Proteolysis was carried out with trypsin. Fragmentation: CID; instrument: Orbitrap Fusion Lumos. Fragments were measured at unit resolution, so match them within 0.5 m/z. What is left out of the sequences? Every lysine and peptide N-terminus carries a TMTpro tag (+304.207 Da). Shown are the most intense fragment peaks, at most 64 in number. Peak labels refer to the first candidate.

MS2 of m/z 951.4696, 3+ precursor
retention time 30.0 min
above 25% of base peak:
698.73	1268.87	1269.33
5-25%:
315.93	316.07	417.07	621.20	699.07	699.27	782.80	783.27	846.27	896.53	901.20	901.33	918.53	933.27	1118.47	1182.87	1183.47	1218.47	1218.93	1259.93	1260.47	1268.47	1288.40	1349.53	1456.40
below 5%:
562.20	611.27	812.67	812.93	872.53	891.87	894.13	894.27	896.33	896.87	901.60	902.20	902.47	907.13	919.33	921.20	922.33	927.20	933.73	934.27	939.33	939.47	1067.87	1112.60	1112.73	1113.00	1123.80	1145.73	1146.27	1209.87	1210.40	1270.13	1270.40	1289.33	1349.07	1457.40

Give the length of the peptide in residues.
22 residues.

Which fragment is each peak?
y3+ +PAE at 316.07; y4+ +T at 417.07; y12+ at 1288.40; y14+ +PA at 1456.40; b5++ at 562.20; b8++ +GSE at 698.73; b10++ +PA at 782.80; b15++ at 1067.87; b16++ +T at 1118.47; b17++ +E at 1182.87; b18++ +A at 1218.47; b19++ +T at 1268.87; y12+ iso1 at 1289.33; y14+ iso1 at 1457.40

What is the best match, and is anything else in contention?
{"EGKEAGSEPAPEQESTEATPAE": "99%"}

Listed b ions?
b5, b8, b10, b15, b16, b17, b18 and b19.

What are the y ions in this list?
y3, y4, y12 and y14.

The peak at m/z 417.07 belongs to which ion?
m/z 417.07 represents y4+, namely the last 4 residues (TPAE), charge 1+.

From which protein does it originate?
Pre-mRNA 3'-end-processing factor FIP1 (FIP1L1, Q6UN15), residues 573 to 594.